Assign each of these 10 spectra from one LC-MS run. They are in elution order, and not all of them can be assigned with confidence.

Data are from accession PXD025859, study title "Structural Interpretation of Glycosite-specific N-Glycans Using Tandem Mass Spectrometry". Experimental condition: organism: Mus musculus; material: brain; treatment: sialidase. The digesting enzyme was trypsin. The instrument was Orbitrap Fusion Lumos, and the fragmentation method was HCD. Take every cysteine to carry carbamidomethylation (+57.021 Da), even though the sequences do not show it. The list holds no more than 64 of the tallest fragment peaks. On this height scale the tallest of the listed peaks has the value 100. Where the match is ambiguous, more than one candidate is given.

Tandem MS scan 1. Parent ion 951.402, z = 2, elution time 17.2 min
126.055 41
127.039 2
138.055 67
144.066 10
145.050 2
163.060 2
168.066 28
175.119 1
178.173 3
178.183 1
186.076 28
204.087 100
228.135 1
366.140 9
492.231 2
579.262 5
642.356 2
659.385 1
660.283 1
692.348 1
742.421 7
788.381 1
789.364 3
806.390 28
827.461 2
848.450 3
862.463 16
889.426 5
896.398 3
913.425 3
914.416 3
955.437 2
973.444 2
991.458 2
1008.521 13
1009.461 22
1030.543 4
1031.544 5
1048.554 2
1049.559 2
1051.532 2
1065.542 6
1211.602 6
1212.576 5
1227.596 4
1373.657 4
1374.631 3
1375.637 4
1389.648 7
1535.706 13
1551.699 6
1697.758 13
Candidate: N(+1095.40)ISSEEK [good]
Peak identities:
126.055 41 ?
127.039 2 ?
138.055 67 HexNAc fragment oxonium
144.066 10 HexNAc fragment oxonium
145.050 2 ?
163.060 2 ?
168.066 28 HexNAc-2H2O oxonium
175.119 1 ?
178.173 3 ?
178.183 1 ?
186.076 28 HexNAc-H2O oxonium
204.087 100 HexNAc oxonium
228.135 1 b2
366.140 9 HexHexNAc oxonium
492.231 2 y4
579.262 5 y5
642.356 2 ?
659.385 1 ?
660.283 1 b6
692.348 1 y6
742.421 7 ?
788.381 1 ?
789.364 3 ?
806.390 28 Y0
827.461 2 ?
848.450 3 ?
862.463 16 ?
889.426 5 ?
896.398 3 ?
913.425 3 ?
914.416 3 ?
955.437 2 ?
973.444 2 ?
991.458 2 ?
1008.521 13 ?
1009.461 22 Y1
1030.543 4 ?
1031.544 5 ?
1048.554 2 ?
1049.559 2 ?
1051.532 2 ?
1065.542 6 ?
1211.602 6 ?
1212.576 5 ?
1227.596 4 ?
1373.657 4 ?
1374.631 3 ?
1375.637 4 ?
1389.648 7 ?
1535.706 13 ?
1551.699 6 ?
1697.758 13 ?

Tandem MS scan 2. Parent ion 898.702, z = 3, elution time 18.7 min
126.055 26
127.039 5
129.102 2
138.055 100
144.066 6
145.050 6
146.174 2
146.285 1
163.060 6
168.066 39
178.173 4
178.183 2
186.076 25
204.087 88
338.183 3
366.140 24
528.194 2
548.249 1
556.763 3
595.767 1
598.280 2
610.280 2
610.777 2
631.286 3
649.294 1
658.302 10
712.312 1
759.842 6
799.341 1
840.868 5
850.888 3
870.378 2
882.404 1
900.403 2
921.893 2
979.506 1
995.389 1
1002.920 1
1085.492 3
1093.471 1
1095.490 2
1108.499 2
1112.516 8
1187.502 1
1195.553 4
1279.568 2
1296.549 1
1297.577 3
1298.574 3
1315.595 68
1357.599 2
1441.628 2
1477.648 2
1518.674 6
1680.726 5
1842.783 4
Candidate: KNASNMEYR, glycosylated (about 1582 Da of glycan, composition uncertain) [good]
Peak identities:
126.055 26 ?
127.039 5 ?
129.102 2 ?
138.055 100 HexNAc fragment oxonium
144.066 6 HexNAc fragment oxonium
145.050 6 ?
146.174 2 ?
146.285 1 ?
163.060 6 ?
168.066 39 HexNAc-2H2O oxonium
178.173 4 ?
178.183 2 ?
186.076 25 HexNAc-H2O oxonium
204.087 88 HexNAc oxonium
338.183 3 y2
366.140 24 HexHexNAc oxonium
528.194 2 Hex2HexNAc oxonium
548.249 1 ?
556.763 3 Y0 2+
595.767 1 ?
598.280 2 ?
610.280 2 ?
610.777 2 ?
631.286 3 ?
649.294 1 ?
658.302 10 Y1 2+
712.312 1 y5
759.842 6 Y2 2+
799.341 1 y6
840.868 5 Y3 2+
850.888 3 ?
870.378 2 y7
882.404 1 ?
900.403 2 ?
921.893 2 Y4 2+
979.506 1 ?
995.389 1 ?
1002.920 1 Y5 2+
1085.492 3 ?
1093.471 1 ?
1095.490 2 ?
1108.499 2 ?
1112.516 8 Y0
1187.502 1 ?
1195.553 4 ?
1279.568 2 ?
1296.549 1 ?
1297.577 3 ?
1298.574 3 ?
1315.595 68 Y1
1357.599 2 ?
1441.628 2 ?
1477.648 2 ?
1518.674 6 Y2
1680.726 5 Y3
1842.783 4 Y4

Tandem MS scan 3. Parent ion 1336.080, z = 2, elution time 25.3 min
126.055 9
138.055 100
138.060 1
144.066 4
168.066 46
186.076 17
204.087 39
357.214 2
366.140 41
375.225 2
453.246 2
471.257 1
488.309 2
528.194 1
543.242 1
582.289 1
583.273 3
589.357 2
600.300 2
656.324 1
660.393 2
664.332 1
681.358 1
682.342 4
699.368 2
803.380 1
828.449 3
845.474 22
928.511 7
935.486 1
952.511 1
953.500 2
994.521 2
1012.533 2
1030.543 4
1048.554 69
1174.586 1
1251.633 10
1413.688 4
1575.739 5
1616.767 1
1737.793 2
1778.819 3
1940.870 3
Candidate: AN(+1825.66)ATIEVK [good]
Peak identities:
126.055 9 ?
138.055 100 HexNAc fragment oxonium
138.060 1 ?
144.066 4 HexNAc fragment oxonium
168.066 46 HexNAc-2H2O oxonium
186.076 17 HexNAc-H2O oxonium
204.087 39 HexNAc oxonium
357.214 2 y3-H2O
366.140 41 HexHexNAc oxonium
375.225 2 y3
453.246 2 b5-H2O
471.257 1 b5
488.309 2 y4
528.194 1 Hex2HexNAc oxonium
543.242 1 ?
582.289 1 b6-H2O
583.273 3 b6-NH3
589.357 2 y5
600.300 2 b6
656.324 1 ?
660.393 2 y6
664.332 1 ?
681.358 1 b7-H2O
682.342 4 b7-NH3
699.368 2 b7
803.380 1 ?
828.449 3 ?
845.474 22 Y0
928.511 7 ?
935.486 1 ?
952.511 1 ?
953.500 2 ?
994.521 2 ?
1012.533 2 ?
1030.543 4 ?
1048.554 69 Y1
1174.586 1 ?
1251.633 10 Y2
1413.688 4 Y3
1575.739 5 Y4
1616.767 1 ?
1737.793 2 Y5
1778.819 3 ?
1940.870 3 ?

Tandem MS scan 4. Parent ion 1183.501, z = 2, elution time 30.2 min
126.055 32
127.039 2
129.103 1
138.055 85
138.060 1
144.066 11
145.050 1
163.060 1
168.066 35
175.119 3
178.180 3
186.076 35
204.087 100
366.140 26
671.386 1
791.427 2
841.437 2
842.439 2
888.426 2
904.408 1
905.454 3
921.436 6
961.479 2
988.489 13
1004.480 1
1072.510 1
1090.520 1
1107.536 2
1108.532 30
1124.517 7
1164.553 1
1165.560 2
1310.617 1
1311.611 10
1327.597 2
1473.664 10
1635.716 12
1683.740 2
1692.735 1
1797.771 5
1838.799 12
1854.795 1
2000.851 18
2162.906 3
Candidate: unknown

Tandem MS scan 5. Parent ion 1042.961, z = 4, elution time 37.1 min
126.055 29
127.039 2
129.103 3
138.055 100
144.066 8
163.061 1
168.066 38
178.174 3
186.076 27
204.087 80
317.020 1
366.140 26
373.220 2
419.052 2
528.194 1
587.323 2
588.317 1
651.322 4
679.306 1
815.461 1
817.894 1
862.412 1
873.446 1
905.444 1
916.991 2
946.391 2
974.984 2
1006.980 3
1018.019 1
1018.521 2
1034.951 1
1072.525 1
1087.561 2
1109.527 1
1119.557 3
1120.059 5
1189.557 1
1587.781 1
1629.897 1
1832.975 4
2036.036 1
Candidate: no peptide assigned

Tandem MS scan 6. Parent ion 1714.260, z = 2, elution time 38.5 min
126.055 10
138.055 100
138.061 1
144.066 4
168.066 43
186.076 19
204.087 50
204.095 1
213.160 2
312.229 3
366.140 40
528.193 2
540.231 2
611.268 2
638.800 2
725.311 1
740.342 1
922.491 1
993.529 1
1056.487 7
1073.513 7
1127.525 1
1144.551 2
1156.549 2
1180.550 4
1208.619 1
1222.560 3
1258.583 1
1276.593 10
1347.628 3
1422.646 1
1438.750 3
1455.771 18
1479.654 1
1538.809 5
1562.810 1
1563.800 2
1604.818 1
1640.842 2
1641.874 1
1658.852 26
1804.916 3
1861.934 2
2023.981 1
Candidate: VLVAPPSEEANTTK plus an N-glycan near 1972 Da; its composition is open [good]
Peak identities:
126.055 10 ?
138.055 100 HexNAc fragment oxonium
138.061 1 ?
144.066 4 HexNAc fragment oxonium
168.066 43 HexNAc-2H2O oxonium
186.076 19 HexNAc-H2O oxonium
204.087 50 HexNAc oxonium
204.095 1 ?
213.160 2 b2
312.229 3 b3
366.140 40 HexHexNAc oxonium
528.193 2 Hex2HexNAc oxonium
540.231 2 internal-PPSEE
611.268 2 internal-PPSEEA
638.800 2 ?
725.311 1 ?
740.342 1 ?
922.491 1 b9
993.529 1 b10
1056.487 7 y10-NH3
1073.513 7 y10
1127.525 1 y11-NH3
1144.551 2 y11
1156.549 2 ?
1180.550 4 ?
1208.619 1 b12
1222.560 3 ?
1258.583 1 ?
1276.593 10 ?
1347.628 3 ?
1422.646 1 ?
1438.750 3 ?
1455.771 18 Y0
1479.654 1 ?
1538.809 5 ?
1562.810 1 ?
1563.800 2 ?
1604.818 1 ?
1640.842 2 ?
1641.874 1 ?
1658.852 26 Y1
1804.916 3 Y1+Fuc
1861.934 2 Y2
2023.981 1 Y3

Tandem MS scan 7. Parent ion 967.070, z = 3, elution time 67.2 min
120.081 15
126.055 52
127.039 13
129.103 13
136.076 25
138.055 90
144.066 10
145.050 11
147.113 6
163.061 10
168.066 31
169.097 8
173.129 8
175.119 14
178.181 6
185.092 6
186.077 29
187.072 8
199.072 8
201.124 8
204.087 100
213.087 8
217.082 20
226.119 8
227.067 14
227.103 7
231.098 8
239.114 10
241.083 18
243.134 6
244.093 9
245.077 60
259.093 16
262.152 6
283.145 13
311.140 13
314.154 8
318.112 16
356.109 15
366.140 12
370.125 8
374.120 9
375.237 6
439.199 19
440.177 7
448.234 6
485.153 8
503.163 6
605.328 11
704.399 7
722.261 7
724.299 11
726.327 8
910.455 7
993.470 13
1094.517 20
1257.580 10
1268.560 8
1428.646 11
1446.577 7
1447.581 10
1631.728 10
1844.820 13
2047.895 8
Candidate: DAMVGN(+1054.37)YTCEVTELSR [good]
Peak identities:
120.081 15 ?
126.055 52 ?
127.039 13 ?
129.103 13 ?
136.076 25 Imm-Y
138.055 90 HexNAc fragment oxonium
144.066 10 HexNAc fragment oxonium
145.050 11 ?
147.113 6 ?
163.061 10 ?
168.066 31 HexNAc-2H2O oxonium
169.097 8 ?
173.129 8 internal-VT-CO
175.119 14 y1
178.181 6 ?
185.092 6 ?
186.077 29 HexNAc-H2O oxonium
187.072 8 b2
199.072 8 ?
201.124 8 internal-VT
204.087 100 HexNAc oxonium
213.087 8 internal-TE-H2O
217.082 20 ?
226.119 8 ?
227.067 14 ?
227.103 7 ?
231.098 8 internal-TE
239.114 10 ?
241.083 18 ?
243.134 6 internal-EL
244.093 9 ?
245.077 60 ?
259.093 16 ?
262.152 6 y2
283.145 13 ?
311.140 13 ?
314.154 8 ?
318.112 16 b3
356.109 15 ?
366.140 12 HexHexNAc oxonium
370.125 8 ?
374.120 9 ?
375.237 6 y3
439.199 19 ?
440.177 7 ?
448.234 6 ?
485.153 8 ?
503.163 6 ?
605.328 11 y5
704.399 7 y6
722.261 7 ?
724.299 11 ?
726.327 8 ?
910.455 7 ?
993.470 13 y8
1094.517 20 y9
1257.580 10 y10
1268.560 8 ?
1428.646 11 y12
1446.577 7 ?
1447.581 10 ?
1631.728 10 ?
1844.820 13 Y0
2047.895 8 Y1

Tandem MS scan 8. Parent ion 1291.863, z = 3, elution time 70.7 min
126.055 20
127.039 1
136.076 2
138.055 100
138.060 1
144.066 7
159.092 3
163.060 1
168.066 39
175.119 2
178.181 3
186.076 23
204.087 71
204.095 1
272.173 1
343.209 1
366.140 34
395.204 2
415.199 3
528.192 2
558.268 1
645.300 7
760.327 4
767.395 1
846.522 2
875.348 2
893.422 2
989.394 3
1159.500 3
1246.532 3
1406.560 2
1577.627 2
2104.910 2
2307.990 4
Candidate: LDWLGNCSGLNDDSYGYR, glycosylated (about 1769 Da of glycan, composition uncertain) [good]
Peak identities:
126.055 20 ?
127.039 1 ?
136.076 2 Imm-Y
138.055 100 HexNAc fragment oxonium
138.060 1 ?
144.066 7 HexNAc fragment oxonium
159.092 3 Imm-W
163.060 1 ?
168.066 39 HexNAc-2H2O oxonium
175.119 2 y1
178.181 3 ?
186.076 23 HexNAc-H2O oxonium
204.087 71 HexNAc oxonium
204.095 1 ?
272.173 1 ?
343.209 1 ?
366.140 34 HexHexNAc oxonium
395.204 2 y3
415.199 3 b3
528.192 2 Hex2HexNAc oxonium
558.268 1 y4
645.300 7 y5
760.327 4 y6
767.395 1 ?
846.522 2 ?
875.348 2 y7
893.422 2 ?
989.394 3 y8
1159.500 3 y10
1246.532 3 y11
1406.560 2 y12
1577.627 2 y14
2104.910 2 Y0
2307.990 4 Y1

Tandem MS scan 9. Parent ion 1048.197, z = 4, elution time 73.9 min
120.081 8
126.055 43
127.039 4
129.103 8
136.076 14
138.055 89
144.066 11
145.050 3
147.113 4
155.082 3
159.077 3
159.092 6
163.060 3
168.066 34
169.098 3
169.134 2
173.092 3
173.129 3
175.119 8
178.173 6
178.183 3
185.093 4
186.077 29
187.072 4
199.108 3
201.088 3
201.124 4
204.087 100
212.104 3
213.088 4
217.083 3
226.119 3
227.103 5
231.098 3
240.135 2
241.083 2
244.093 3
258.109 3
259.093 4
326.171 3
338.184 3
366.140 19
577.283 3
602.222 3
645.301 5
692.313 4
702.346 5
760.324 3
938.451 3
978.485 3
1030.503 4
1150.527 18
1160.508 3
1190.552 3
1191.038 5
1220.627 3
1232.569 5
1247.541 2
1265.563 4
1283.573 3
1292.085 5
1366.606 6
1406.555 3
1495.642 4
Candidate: none found

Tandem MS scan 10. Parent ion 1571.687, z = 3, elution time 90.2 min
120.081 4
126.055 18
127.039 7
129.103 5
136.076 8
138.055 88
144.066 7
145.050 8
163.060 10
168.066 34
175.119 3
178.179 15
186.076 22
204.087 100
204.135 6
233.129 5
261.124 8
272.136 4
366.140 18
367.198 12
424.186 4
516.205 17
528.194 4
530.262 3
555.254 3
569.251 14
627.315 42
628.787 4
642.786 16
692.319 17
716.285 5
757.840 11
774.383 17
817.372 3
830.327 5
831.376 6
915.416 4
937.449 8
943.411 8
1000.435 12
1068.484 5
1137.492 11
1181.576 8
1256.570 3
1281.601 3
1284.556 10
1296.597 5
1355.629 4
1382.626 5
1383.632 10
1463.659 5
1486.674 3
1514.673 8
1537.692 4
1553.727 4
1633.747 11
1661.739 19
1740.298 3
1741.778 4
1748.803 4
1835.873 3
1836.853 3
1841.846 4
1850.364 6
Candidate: no peptide assigned